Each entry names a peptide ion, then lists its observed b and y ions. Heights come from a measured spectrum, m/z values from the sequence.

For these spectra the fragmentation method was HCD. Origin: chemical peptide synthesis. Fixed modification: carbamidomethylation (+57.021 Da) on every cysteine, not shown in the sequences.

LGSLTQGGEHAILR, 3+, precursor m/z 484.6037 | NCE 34
171.113;2793 (b2)
175.119;4128 (y1)
258.145;2315 (b3)
288.203;1604 (y2)
305.195;1024 (y5 2+)
401.287;1476 (y3)
426.738;2171 (y8 2+)
472.324;3066 (y4)
490.767;873 (y9 2+)
541.291;3540 (y10 2+)
609.383;2773 (y5)
669.860;640 (y13 2+)
738.426;810 (y6)
795.447;1659 (y7)
852.469;9999 (y8)
980.527;3208 (y9)
1081.575;2080 (y10)

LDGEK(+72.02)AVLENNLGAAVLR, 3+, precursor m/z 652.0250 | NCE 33
175.119;1131 (y1)
229.118;439 (b2)
286.140;142 (b3)
288.203;816 (y2)
387.271;515 (y3)
415.182;131 (b4)
449.748;97 (b8 2+)
458.309;1501 (y4)
529.346;1327 (y5)
586.367;9999 (y6)
615.298;305 (b5)
628.312;155 (b11 2+)
686.336;954 (b6)
699.451;1575 (y7)
785.404;1511 (b7)
813.494;677 (y8)
898.488;341 (b8)
927.537;733 (y9)
1027.531;325 (b9)
1056.580;424 (y10)
1141.573;323 (b10)
1169.664;229 (y11)
1255.616;320 (b11)

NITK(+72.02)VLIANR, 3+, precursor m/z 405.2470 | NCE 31
175.119;4746 (y1)
180.603;110 (y3 2+)
228.134;2130 (b2)
237.145;1365 (y4 2+)
265.153;551 (b4 2+)
289.162;1300 (y2)
314.687;77 (b5 2+)
329.182;1362 (b3)
360.199;7431 (y3)
443.279;357 (y7 2+)
463.289;70 (b8 2+)
473.283;9999 (y4)
493.803;758 (y8 2+)
529.298;1301 (b4)
586.367;3947 (y5)
628.366;1655 (b5)
685.436;1767 (y6)
741.451;1046 (b6)
854.535;51 (b7)
885.552;32 (y7)

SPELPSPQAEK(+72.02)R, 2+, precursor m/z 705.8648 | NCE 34
175.119;961 (y1)
185.092;1838 (b2)
314.135;5170 (b3)
375.235;525 (y2)
400.717;936 (y6 2+)
427.219;766 (b4)
444.233;82 (y7 2+)
492.759;234 (y8 2+)
549.301;184 (y9 2+)
575.315;347 (y4)
800.426;991 (y6)
887.458;763 (y7)
984.511;9999 (y8)
1097.595;554 (y9)
1226.638;423 (y10)
1236.611;180 (b11)

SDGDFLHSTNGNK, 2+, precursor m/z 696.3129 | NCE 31
147.113;3147 (y1)
203.066;4462 (b2)
260.088;1071 (b3)
261.156;1631 (y2)
318.177;1677 (y3)
375.115;4494 (b4)
379.183;1598 (y7 2+)
432.220;2013 (y4)
435.725;451 (y8 2+)
509.259;2507 (y9 2+)
522.183;3051 (b5)
533.268;2010 (y5)
566.773;165 (y10 2+)
595.283;3982 (y11 2+)
620.300;8075 (y6)
635.267;860 (b6)
652.797;607 (y12 2+)
757.359;9999 (y7)
772.326;2414 (b7)
859.358;1493 (b8)
870.443;1726 (y8)
960.406;574 (b9)
1017.511;1555 (y9)
1074.449;912 (b10)
1131.470;719 (b11)
1189.560;412 (y11)
1245.513;285 (b12)
1304.587;28 (y12)

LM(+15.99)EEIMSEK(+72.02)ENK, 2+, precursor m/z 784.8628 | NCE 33
147.113;1582 (y1)
261.127;5209 (b2)
261.156;2749 (y2)
390.169;2170 (b3)
390.198;1456 (y3)
519.212;3579 (b4)
590.314;2585 (y4)
632.296;671 (b5)
719.357;1247 (y5)
806.389;5820 (y6)
937.430;9999 (y7)
1050.514;5663 (y8)
1179.556;2571 (y9)
1308.599;7187 (y10)

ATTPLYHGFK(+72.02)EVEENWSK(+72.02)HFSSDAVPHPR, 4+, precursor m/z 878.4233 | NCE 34
173.092;536 (b2)
175.119;4909 (y1)
253.645;789 (y4 2+)
272.172;2341 (y2)
409.231;637 (y3)
417.207;1084 (y11 3+)
506.283;6171 (y4)
625.307;644 (y11 2+)
676.389;1680 (y6)
768.881;751 (y13 2+)
791.416;908 (y7)
849.404;803 (b20 3+)
861.921;834 (y14 2+)
878.448;9999 (y8)
955.451;977 (y23 3+)
965.480;1671 (y9)
1047.985;1697 (y17 2+)
1079.851;1019 (y26 3+)
1080.507;2983 (b27 3+)
1097.519;771 (y18 2+)
1112.548;1520 (y10)
1113.534;1809 (y27 3+)
1249.607;2571 (y11)
1364.144;950 (y22 2+)

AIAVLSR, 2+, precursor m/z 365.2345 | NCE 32
175.119;1463 (y1)
185.128;2524 (b2)
237.655;59 (y4 2+)
256.166;977 (b3)
262.151;893 (y2)
273.174;28 (y5 2+)
329.716;80 (y6 2+)
355.234;170 (b4)
375.235;1720 (y3)
474.303;1925 (y4)
545.341;9999 (y5)
555.350;38 (b6)
658.425;64 (y6)

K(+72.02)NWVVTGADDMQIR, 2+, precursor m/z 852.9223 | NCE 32
175.119;2588 (y1)
288.203;667 (y2)
315.166;9999 (b2)
416.262;544 (y3)
501.246;8363 (b3)
503.735;280 (y9 2+)
522.261;24 (b9 2+)
547.302;3520 (y4)
600.314;2286 (b4)
662.329;1415 (y5)
699.382;256 (b5)
777.356;761 (y6)
800.430;74 (b6)
848.393;1182 (y7)
857.452;35 (b7)
905.415;6718 (y8)
1006.462;8632 (y9)
1105.531;8129 (y10)
1158.543;224 (b10)
1204.599;4250 (y11)
1390.678;1460 (y12)
1504.721;497 (y13)

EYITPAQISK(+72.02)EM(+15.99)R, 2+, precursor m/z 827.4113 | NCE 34
175.119;9999 (y1)
293.113;9408 (b2)
406.197;1595 (b3)
507.245;1379 (b4)
574.292;1783 (y9 2+)
738.345;3200 (y5)
851.429;2834 (y6)
979.488;2284 (y7)
1003.509;1588 (b9)
1050.525;1579 (y8)
1147.578;9164 (y9)
1248.625;2854 (y10)

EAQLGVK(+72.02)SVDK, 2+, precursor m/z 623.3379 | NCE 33
147.113;4604 (y1)
201.087;856 (b2)
262.140;1600 (y2)
329.146;3147 (b3)
361.208;681 (y3)
448.240;2517 (y4)
648.356;4345 (y5)
747.425;1670 (y6)
804.446;9999 (y7)
917.530;4148 (y8)
1045.589;529 (y9)